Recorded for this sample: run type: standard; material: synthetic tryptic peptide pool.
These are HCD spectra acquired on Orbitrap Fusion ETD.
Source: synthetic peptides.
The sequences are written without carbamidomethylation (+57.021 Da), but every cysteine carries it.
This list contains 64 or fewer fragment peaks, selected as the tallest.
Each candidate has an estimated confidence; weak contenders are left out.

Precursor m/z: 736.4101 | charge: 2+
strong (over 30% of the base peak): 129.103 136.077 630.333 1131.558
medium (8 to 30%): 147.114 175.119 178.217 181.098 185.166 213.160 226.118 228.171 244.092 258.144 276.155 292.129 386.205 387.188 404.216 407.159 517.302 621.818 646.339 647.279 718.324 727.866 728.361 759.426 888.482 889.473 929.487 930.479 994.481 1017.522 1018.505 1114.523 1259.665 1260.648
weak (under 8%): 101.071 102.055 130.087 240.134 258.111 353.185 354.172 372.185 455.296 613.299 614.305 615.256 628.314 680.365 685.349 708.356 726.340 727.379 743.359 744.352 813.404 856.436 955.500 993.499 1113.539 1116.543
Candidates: {"LVKNEELEIQEK": "99%"}
Precursor error: +8.6 ppm | Matched intensity: 65% | Backbone bonds with an ion: 10 of 11 | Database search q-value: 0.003 | Precursor neutral mass: 1470.806 Da | Termini: one end was not made by the enzyme | Order not shown by the fragments: L1-V2
Annotation:
m/z 101.071: immonium Q
m/z 102.055: immonium E
m/z 129.103: y1-H2O
m/z 130.087: y1-NH3
m/z 147.114: y1
m/z 185.166: a2
m/z 213.160: b2
m/z 228.171: internal-VK
m/z 244.092: internal-NE
m/z 258.111: internal-QE
m/z 258.144: y2-H2O
m/z 276.155: y2
m/z 372.185: internal-KNE
m/z 386.205: y3-H2O
m/z 387.188: y3-NH3
m/z 404.216: y3
m/z 455.296: b4
m/z 517.302: y4
m/z 621.818: y10-NH3(2+)
m/z 628.314: y5-H2O
m/z 630.333: y10(2+)
m/z 646.339: y5
m/z 759.426: y6
m/z 888.482: y7
m/z 889.473: y7 isotope
m/z 955.500: b8
m/z 1017.522: y8
m/z 1113.539: y9-H2O
m/z 1114.523: y9-NH3
m/z 1131.558: y9
m/z 1259.665: y10
m/z 1260.648: y10 isotope